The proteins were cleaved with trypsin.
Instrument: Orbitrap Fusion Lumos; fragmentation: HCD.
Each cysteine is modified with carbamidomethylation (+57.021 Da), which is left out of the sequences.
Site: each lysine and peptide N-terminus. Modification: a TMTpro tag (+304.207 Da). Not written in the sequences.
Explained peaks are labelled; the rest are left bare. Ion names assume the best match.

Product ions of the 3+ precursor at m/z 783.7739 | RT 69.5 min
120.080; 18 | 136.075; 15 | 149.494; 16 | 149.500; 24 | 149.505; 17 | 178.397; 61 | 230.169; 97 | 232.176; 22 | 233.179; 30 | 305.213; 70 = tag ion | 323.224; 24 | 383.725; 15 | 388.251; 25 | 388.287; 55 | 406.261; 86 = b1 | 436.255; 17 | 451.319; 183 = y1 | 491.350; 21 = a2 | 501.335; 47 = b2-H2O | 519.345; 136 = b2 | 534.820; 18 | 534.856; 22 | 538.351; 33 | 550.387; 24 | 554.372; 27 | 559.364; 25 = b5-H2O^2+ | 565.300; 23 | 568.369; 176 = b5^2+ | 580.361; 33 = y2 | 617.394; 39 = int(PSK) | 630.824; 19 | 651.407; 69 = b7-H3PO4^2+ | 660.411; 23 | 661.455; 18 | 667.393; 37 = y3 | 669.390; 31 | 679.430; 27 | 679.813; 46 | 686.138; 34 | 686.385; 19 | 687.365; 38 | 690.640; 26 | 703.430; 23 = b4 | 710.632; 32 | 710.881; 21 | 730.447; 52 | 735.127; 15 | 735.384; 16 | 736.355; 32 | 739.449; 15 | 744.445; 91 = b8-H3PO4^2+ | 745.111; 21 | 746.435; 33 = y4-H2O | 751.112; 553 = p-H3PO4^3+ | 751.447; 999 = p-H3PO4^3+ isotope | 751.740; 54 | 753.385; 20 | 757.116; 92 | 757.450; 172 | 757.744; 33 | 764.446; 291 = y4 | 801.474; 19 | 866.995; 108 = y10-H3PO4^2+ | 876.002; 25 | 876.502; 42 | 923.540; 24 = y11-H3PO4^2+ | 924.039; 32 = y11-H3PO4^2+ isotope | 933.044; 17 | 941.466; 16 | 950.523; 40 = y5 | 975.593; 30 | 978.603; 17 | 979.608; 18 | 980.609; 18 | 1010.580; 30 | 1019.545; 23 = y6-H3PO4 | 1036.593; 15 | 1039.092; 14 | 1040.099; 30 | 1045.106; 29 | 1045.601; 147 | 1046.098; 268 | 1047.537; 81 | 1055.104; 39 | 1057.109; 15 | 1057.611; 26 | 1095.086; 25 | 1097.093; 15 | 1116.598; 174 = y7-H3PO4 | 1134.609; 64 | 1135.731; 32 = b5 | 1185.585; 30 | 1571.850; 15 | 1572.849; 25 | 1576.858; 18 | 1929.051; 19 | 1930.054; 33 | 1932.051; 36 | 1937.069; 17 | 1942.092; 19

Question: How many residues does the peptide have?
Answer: It contains 12 residues.

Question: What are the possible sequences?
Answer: TLPSKPS(+79.97)WPSEK (very strong, 99%)

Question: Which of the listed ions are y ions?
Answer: y1, y2, y3, y4 and y5.

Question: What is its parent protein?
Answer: B-cell linker protein (BLNK, Q8WV28), residues 135 to 146.

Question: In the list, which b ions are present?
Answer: b1, b2, b4 and b5.